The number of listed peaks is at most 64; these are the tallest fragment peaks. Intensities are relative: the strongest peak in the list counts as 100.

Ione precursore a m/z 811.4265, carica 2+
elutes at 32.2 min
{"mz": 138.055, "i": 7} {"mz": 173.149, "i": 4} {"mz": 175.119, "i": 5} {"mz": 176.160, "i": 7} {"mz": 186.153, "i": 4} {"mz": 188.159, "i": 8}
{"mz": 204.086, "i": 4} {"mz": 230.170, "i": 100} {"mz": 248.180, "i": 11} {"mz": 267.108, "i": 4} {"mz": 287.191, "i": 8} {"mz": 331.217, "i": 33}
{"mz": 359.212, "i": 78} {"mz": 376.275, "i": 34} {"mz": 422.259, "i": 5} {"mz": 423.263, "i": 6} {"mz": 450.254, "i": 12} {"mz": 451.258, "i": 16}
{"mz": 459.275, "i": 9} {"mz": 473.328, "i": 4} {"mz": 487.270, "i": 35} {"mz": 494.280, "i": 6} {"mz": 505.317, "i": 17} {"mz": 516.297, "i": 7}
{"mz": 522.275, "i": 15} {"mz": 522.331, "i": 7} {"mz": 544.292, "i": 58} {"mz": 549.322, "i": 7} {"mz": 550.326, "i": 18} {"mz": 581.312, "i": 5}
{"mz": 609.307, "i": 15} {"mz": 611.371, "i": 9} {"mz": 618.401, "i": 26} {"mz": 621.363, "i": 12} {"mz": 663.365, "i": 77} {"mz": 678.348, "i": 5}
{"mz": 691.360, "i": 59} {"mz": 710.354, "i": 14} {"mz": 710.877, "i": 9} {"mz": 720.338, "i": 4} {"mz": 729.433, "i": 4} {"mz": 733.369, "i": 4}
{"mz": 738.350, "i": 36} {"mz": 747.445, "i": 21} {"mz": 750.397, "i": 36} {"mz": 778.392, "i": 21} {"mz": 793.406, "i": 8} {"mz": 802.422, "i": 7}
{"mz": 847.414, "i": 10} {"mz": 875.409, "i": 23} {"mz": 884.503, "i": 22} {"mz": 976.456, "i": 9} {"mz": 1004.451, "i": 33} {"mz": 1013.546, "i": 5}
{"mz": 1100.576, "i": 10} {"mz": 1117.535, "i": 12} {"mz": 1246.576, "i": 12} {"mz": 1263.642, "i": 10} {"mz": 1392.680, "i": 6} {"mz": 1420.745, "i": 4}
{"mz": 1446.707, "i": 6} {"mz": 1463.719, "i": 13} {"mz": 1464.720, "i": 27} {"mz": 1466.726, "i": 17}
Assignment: [TMT6plex]-EYSEHELEK[TMT6plex], probability 99%
Mass error: -1.0 ppm
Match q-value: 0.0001
Organism: Drosophila melanogaster
Annotated peaks: 376.275 [y1], 505.317 [y2], 618.401 [y3], 747.445 [y4], 884.503 [y5], 1013.546 [y6], 1100.576 [y7], 1263.642 [y8], 359.212 [b1], 522.275 [b2], 609.307 [b3], 738.350 [b4], 875.409 [b5], 1004.451 [b6], 1117.535 [b7], 1246.576 [b8], 729.433 [y4-18], 720.338 [b4-18], 331.217 [a1], 494.280 [a2], 581.312 [a3], 710.354 [a4], 847.414 [a5], 976.456 [a6], 802.422 [precursor-18^2], 230.170 [tag ion]

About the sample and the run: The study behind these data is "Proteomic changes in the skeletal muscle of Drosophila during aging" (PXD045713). Sample source (organism): Drosophila melanogaster. Conditions of this sample: run type: fraction series; strain: w1118; material: thorax (skeletal muscle), male; mixed conditions: age 1 week and 8 weeks; fraction: 6. Protease for the digest: trypsin. The mass spectrometer used was Orbitrap Fusion, with HCD as the fragmentation method.